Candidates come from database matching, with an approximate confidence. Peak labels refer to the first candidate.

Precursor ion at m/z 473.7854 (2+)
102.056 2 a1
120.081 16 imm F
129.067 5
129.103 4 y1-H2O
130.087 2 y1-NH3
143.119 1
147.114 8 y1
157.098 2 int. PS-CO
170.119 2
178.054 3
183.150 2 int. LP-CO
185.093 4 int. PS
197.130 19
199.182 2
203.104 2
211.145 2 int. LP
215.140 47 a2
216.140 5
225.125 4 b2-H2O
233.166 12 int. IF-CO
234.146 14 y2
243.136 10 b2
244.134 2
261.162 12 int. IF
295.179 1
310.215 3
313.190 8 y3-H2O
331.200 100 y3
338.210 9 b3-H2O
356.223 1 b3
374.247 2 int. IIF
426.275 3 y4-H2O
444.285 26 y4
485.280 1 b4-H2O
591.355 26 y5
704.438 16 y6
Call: EIIFLPSK
Probability correct: 99%
Molecular formula: C46H75N9O12 | Precursor error: +2.9 ppm | Bond coverage: 6 of 7 | Precursor neutral mass: 945.556 Da

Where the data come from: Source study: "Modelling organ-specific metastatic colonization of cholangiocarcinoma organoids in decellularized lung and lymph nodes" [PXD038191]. The sample material stems from Homo sapiens. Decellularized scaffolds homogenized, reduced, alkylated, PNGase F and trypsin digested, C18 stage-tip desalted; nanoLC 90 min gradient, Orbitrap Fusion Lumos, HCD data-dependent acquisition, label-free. Recorded for this sample: material: decellularized lung tissue. Proteolysis was carried out with trypsin. The spectra come from Orbitrap Fusion Lumos, and fragmentation was by HCD.